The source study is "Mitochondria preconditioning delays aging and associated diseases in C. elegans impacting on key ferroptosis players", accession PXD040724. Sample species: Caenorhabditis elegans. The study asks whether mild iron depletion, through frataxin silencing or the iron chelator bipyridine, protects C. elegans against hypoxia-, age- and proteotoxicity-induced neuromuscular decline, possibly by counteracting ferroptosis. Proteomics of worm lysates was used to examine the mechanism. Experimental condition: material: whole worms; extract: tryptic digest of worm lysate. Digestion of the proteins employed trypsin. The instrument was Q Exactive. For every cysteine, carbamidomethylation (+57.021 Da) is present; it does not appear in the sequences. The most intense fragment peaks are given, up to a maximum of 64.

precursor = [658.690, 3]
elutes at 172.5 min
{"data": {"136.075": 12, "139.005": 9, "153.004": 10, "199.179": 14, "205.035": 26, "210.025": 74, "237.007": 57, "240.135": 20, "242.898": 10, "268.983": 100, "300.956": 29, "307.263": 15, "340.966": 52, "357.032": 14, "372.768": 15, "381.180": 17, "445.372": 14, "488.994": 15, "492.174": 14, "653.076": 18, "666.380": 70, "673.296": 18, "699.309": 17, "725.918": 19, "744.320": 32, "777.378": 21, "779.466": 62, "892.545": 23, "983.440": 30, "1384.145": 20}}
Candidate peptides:
- ASQDENVPAAVLLSTFIAK 90%
Modified residues: none; Formula: C88H144N22O29; Calculated monoisotopic mass: 1973.0470 Da; Protein: TOG domain-containing protein (gcn-1, B3CJ34); Residues: 2128-2146; Measured neutral mass: 1973.048 Da; Residues the ladder does not order: A1-V7, P8-A10, S14-K19
Peak labels: PAA internal = 240.135 | y6 = 666.380 | b7 = 744.320 | y7 = 779.466 | y8 = 892.545 | b10 = 983.440